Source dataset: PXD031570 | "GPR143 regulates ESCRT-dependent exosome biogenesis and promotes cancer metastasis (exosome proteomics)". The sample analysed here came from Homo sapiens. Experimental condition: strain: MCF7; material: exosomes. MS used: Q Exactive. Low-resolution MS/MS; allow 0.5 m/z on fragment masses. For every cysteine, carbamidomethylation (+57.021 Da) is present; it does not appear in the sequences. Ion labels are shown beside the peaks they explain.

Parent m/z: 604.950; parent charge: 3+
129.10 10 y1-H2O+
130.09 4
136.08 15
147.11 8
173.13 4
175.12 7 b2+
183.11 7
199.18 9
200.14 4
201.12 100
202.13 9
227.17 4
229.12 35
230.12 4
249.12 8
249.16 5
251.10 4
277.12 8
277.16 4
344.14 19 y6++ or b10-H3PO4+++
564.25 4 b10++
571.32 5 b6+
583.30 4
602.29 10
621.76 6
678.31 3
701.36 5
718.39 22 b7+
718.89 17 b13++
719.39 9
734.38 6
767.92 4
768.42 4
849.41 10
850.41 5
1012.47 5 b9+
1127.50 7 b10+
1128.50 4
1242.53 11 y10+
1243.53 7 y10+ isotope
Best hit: SSTAHSFLT[Phospho]DVLPTEK
Confidence in the match: strong
Competing matches: SSTAHSFLTDVLPT[Phospho]EK, very weak
Too few site-determining ions to place the modification firmly.
Modifications: phosphorylation on T9 | Formula: C76H122N19O30P | Cleavages seen: 6 of 15 | Neutral mass: 1811.828 Da | Order taken from the database: T3-S6, L8-T9, V11-P13, T14-K16